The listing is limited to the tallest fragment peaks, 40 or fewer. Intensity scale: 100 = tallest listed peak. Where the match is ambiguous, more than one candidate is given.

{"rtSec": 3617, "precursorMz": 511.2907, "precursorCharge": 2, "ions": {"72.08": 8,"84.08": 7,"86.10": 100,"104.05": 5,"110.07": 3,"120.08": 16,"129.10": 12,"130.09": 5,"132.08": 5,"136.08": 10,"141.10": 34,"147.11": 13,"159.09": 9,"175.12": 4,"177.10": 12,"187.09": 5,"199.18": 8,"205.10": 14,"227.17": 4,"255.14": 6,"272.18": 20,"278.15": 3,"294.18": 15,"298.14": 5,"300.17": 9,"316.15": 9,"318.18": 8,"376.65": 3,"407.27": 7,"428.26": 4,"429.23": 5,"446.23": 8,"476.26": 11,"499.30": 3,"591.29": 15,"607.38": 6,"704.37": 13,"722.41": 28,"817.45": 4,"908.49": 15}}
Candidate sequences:
- IWDSIIFK (99%)
Mods: none | Formula: C51H76N10O12 | Precursor mass error: +2.4 ppm | Explained intensity: 64% | Backbone bonds with an ion: 6 of 7 | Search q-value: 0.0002 | Protein match: Cytochrome b (cob, A0A3G1GS70) | Organism: Psylliodes chrysocephalus | Stretches of unproven order: S4-I5
Peak assignments:
84.08  immonium K-NH3
86.10  immonium L/I
120.08  immonium F
129.10  y1-H2O
130.09  y1-NH3
147.11  y1
159.09  immonium W
199.18  internal II-CO
227.17  internal II
272.18  a2
294.18  y2
298.14  internal DSI-H2O
300.17  b2
316.15  internal DSI
407.27  y3
429.23  internal DSII
446.23  y7-NH3++
607.38  y5
722.41  y6
908.49  y7

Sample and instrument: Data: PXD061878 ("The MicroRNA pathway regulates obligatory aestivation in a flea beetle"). In terms of species, the sample is from Psylliodes chrysocephalus. Protease for the digest: trypsin. The instrument was Q Exactive, and the fragmentation method was HCD.